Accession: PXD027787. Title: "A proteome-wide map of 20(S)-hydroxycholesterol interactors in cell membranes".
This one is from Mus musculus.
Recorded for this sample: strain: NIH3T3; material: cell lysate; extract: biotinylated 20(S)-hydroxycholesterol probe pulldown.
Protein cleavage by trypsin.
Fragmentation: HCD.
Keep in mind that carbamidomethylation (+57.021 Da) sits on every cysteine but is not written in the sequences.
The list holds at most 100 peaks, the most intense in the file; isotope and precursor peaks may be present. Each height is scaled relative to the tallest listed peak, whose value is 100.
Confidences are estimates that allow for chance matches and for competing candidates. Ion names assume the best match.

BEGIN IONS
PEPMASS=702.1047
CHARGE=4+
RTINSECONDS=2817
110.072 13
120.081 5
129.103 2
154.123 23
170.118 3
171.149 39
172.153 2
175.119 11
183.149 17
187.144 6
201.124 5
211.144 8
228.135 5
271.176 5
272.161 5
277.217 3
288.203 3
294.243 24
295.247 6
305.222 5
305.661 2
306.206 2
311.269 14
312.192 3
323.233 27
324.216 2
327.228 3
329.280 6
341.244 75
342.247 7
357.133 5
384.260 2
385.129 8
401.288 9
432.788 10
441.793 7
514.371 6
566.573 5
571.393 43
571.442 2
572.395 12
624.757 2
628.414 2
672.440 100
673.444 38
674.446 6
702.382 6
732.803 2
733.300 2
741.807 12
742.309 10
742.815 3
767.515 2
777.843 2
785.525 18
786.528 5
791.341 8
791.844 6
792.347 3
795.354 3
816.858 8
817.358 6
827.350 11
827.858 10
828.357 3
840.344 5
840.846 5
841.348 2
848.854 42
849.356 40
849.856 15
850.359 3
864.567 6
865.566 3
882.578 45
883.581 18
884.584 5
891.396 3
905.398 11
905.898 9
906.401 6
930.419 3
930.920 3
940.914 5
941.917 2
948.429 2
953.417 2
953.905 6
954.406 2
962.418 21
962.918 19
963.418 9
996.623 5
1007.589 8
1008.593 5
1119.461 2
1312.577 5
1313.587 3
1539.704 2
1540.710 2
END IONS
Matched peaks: 110.072 [imm. H] | 120.081 [imm. F] | 175.119 [y1] | 183.149 [int PL-CO] | 211.144 [int PL] | 228.135 [int IN] | 271.176 [y2-NH3] | 272.161 [int LTG] | 288.203 [y2] | 312.192 [int PLT] | 357.133 [a3] | 384.260 [y3-NH3] | 385.129 [b3] | 401.288 [y3] | 432.788 [y8-H2O²⁺] | 441.793 [y8²⁺] | 514.371 [y4] | 571.393 [y5] | 572.395 [y5 13C] | 624.757 [b10²⁺] | 672.440 [y6] | 673.444 [y6 13C] | 674.446 [y6 13C2] | 732.803 [b12-H2O²⁺] | 733.300 [b12-H2O²⁺ 13C] | 741.807 [b12²⁺] | 742.309 [b12²⁺ 13C] | 742.815 [b12²⁺ 13C2] | 767.515 [y7-H2O] | 785.525 [y7] | 786.528 [y7 13C] | 791.341 [b13²⁺] | 791.844 [b13²⁺ 13C] | 792.347 [b13²⁺ 13C2] | 840.344 [b14-NH3²⁺] | 840.846 [b14-NH3²⁺ 13C] | 841.348 [b14-NH3²⁺ 13C2] | 848.854 [b14²⁺] | 849.356 [b14²⁺ 13C] | 849.856 [b14²⁺ 13C2] | 850.359 [b14²⁺ 13C3] | 864.567 [y8-H2O] | 865.566 [y8-H2O 13C] | 882.578 [y8] | 883.581 [y8 13C] | 884.584 [y8 13C2] | 905.398 [b15²⁺] | 905.898 [b15²⁺ 13C] | 906.401 [b15²⁺ 13C2] | 953.417 [b16-H2O²⁺] | 953.905 [b16-NH3²⁺] | 954.406 [b16-NH3²⁺ 13C] | 962.418 [b16²⁺] | 962.918 [b16²⁺ 13C] | 963.418 [b16²⁺ 13C2] | 996.623 [y9] | 1119.461 [b9]
Putative peptide: [Carbamyl]-GM[Oxidation]HPNKEEHESFVDINPLTGIILR, probability 75%